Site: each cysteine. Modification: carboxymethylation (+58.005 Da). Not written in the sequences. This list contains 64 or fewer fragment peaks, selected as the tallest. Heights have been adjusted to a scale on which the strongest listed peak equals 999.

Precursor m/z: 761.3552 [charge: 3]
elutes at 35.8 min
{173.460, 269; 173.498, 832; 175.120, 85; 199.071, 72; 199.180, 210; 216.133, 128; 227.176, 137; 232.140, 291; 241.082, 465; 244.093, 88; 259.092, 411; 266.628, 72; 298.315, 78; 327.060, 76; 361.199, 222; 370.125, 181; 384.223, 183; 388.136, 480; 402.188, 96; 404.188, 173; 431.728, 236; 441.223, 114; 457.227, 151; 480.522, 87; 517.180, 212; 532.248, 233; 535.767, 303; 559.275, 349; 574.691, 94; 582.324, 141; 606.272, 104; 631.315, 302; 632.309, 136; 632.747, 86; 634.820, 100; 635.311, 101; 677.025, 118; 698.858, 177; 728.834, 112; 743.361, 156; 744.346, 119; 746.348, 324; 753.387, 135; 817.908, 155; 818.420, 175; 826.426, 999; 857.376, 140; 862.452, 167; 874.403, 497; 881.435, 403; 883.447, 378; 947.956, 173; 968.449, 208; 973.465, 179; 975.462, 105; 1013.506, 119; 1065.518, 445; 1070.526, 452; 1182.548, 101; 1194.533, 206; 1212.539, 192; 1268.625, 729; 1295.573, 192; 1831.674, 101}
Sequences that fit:
* (ac)-SEEENPASKPTPVQDVQGDGR, 0.99
Monoisotopic mass: 2281.0458 Da; Mass error: -0.9 ppm; Explained intensity: 59%; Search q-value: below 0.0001; Precursor neutral mass: 2281.044 Da
Identified fragments:
* 175.120 = y1
* 216.133 = internal SK
* 232.140 = y2
* 241.082 = b2-H2O
* 244.093 = internal EN
* 259.092 = b2
* 266.628 = y5++
* 370.125 = b3-H2O
* 384.223 = internal PASK
* 388.136 = b3
* 404.188 = y4
* 517.180 = b4
* 532.248 = y5
* 535.767 = y10++
* 582.324 = internal PASKPT
* 631.315 = y6
* 634.820 = y12++
* 698.858 = y13++
* 746.348 = y7
* 817.908 = y16-NH3++
* 826.426 = y16++
* 857.376 = y8-NH3
* 874.403 = y8
* 883.447 = y17++
* 947.956 = y18++
* 968.449 = b18++
* 973.465 = y9
* 1070.526 = y10
* 1194.533 = b11-H2O
* 1212.539 = b11
* 1268.625 = y12

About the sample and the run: This one is from Sus scrofa. Sample details: material: vocal fold; treatment: native (not decellularized). Digested with trypsin. Spectrometer: Orbitrap Fusion.